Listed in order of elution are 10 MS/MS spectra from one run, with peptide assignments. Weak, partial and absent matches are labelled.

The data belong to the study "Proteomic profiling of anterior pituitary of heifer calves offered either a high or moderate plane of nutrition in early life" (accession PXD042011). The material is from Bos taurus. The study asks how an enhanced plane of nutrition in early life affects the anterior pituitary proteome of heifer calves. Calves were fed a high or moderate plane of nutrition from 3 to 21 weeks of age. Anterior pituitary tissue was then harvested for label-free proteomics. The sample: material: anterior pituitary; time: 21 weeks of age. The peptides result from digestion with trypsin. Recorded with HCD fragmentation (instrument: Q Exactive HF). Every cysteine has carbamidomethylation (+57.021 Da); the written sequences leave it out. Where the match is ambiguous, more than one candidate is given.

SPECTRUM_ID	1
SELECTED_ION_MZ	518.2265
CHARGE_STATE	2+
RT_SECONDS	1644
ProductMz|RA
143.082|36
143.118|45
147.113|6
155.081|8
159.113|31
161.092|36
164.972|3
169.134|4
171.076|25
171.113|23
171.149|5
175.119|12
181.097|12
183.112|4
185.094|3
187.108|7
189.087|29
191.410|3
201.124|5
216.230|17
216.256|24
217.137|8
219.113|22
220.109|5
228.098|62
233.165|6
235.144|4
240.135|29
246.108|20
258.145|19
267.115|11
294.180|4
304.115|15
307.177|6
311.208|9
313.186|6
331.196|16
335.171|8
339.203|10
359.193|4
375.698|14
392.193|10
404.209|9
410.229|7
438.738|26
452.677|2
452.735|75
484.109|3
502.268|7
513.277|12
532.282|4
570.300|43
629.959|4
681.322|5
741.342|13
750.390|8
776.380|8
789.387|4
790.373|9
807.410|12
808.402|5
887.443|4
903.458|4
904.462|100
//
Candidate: unidentified

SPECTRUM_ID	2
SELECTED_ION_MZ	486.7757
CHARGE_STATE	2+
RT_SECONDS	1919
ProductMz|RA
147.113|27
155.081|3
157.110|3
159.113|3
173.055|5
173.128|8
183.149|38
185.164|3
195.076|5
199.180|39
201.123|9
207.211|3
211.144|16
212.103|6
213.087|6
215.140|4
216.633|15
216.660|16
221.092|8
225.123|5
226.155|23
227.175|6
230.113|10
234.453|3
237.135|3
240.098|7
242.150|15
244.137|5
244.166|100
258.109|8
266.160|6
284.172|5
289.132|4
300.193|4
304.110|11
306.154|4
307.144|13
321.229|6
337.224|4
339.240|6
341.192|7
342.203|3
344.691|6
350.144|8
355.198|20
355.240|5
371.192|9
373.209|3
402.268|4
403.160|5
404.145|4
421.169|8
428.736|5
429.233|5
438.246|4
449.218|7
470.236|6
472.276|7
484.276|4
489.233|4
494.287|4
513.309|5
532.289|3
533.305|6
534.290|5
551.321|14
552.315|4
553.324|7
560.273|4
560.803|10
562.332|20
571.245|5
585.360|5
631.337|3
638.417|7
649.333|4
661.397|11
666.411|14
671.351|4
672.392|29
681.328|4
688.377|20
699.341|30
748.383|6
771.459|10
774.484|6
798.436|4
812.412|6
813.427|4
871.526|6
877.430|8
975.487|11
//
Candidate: RPLWLCK (30%)
Peak labels: 147.113 y1 +K, 307.144 y2 +C, 553.324 b4, 666.411 b5 +L, 289.132 y2-H2O, 237.135 b2-NH3, 638.417 a5
Apparently also in the isolation window: KPLPDHVSIVEPK, charge 3, m/z 486.95; its peaks: 226.155 b2, 244.166 y2, 339.240 b3, 373.209 y3, 472.276 y4, 551.321 b5, 585.360 y5, 672.392 y6, 688.377 b6, 771.459 y7

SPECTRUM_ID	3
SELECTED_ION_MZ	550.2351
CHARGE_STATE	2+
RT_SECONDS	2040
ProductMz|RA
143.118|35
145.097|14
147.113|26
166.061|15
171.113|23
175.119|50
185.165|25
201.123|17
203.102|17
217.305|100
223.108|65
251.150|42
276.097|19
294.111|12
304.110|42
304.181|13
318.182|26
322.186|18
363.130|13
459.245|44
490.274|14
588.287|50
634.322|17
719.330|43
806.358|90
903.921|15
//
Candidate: unidentified

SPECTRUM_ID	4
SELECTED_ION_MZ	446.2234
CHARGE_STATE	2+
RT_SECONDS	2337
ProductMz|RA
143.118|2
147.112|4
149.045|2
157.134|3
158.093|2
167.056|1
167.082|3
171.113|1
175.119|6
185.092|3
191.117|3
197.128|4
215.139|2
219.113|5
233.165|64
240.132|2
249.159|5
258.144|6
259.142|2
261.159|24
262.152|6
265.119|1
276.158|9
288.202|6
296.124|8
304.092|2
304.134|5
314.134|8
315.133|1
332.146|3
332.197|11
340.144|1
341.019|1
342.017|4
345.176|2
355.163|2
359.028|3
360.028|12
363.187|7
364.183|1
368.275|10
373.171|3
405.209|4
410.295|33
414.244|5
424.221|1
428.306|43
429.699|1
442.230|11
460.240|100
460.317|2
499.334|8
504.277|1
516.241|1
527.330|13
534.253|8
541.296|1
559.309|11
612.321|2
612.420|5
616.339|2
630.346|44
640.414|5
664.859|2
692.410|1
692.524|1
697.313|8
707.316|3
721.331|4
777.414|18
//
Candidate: not identified
Part of the spectrum fits: RISGLIYEETR, charge 3, m/z 446.25; its peaks: 175.119 y1, 405.209 y3, 414.244 b4, 527.330 b5, 534.253 y4, 640.414 b6, 697.313 y5

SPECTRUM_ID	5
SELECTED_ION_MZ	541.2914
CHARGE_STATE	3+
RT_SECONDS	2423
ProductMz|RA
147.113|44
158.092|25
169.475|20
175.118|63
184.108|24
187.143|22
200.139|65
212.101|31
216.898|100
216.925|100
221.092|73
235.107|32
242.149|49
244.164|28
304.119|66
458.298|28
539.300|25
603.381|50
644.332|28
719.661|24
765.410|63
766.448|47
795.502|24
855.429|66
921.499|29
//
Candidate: unassigned

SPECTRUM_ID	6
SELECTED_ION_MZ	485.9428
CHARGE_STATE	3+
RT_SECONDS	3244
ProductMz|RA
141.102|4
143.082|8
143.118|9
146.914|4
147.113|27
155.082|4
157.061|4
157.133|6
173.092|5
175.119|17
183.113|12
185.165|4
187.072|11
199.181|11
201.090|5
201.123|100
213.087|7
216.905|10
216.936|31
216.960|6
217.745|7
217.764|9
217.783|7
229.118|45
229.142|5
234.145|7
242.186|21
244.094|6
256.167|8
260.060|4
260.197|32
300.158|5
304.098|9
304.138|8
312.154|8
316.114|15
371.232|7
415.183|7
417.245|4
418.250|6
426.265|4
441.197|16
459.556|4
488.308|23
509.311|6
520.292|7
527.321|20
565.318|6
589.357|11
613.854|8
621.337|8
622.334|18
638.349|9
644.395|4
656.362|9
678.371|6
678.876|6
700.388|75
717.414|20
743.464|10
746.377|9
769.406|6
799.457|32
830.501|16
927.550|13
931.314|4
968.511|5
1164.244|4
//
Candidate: VEGEIKVPDVELK via the M+1 peak (90%)
Backbone bonds with an ion: 9 of 12
Peak labels: 147.113 y1 +K, 260.197 y2 +L, 488.308 y4 +VE, 700.388 y6 +PD, 799.457 y7 +V, 927.550 y8 +K, 613.854 y11(2+) +GEI, 678.371 y12(2+) +E, 229.118 b2 +VE, 415.183 b4 +GE, 656.362 b6 +IK, 242.186 y2-H2O, 371.232 y3-H2O, 638.349 b6-H2O, 201.123 a2, 187.072 internal EG, 213.087 internal PD, 300.158 internal GEI, 312.154 internal VPD, 316.114 internal EGE, 441.197 internal PDVE, 678.876 y12(2+)+i
Apparently also in the isolation window: AALQELLSK, charge 2, m/z 486.79; its peaks: 143.082 b2, 234.145 y2, 256.167 b3, 589.357 y5, 717.414 y6, 830.501 y7

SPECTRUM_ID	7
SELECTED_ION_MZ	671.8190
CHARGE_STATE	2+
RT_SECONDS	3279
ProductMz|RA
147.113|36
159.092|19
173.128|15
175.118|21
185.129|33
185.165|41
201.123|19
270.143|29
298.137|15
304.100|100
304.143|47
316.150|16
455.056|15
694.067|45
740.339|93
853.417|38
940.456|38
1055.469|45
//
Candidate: unassigned

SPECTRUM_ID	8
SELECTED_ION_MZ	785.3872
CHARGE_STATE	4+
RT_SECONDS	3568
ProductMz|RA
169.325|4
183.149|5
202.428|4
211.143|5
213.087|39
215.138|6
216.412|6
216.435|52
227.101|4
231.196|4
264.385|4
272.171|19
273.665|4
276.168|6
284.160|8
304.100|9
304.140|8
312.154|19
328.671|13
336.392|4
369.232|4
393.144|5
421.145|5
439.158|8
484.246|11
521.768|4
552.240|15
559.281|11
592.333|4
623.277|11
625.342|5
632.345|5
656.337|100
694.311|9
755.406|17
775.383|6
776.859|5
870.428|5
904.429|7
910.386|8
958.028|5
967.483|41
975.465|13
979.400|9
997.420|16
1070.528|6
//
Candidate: unknown

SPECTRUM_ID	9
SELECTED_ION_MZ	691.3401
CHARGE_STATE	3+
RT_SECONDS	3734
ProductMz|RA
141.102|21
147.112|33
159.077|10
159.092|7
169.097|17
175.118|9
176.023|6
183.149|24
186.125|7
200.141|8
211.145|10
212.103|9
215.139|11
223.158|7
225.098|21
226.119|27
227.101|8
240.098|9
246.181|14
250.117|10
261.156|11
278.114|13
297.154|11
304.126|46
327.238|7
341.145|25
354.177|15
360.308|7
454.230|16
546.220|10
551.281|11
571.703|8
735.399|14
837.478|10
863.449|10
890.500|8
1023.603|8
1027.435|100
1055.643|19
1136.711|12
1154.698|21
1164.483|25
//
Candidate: none found

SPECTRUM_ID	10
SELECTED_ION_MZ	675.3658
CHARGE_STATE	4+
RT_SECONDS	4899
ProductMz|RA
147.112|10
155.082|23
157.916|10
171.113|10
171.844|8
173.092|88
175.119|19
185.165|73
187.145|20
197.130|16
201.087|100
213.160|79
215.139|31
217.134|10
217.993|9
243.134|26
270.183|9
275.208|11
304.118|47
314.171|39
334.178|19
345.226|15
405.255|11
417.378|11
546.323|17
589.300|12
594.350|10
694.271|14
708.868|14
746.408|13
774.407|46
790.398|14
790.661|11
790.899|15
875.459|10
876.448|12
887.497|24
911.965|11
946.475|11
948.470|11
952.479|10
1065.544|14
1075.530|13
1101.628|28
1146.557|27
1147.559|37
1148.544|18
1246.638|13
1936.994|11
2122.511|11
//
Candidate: IVFPAAEDREQDLITIIGKEDAVR (90%)
Backbone bonds with an ion: 7 of 23
Peak labels: 175.119 y1 +R, 345.226 y3 +AV, 589.300 y5 +ED, 774.407 y7 +GK, 887.497 y8 +I, 1101.628 y10 +TI, 213.160 b2 +IV, 790.899 b14-NH3(2+), 185.165 a2
Apparently also in the isolation window: AELEYGLVAEAEAEAAEKK, charge 3, m/z 674.34; its peaks: 147.112 y1, 201.087 b2, 275.208 y2, 314.171 b3, 546.323 y5, 746.408 y7, 1075.530 b10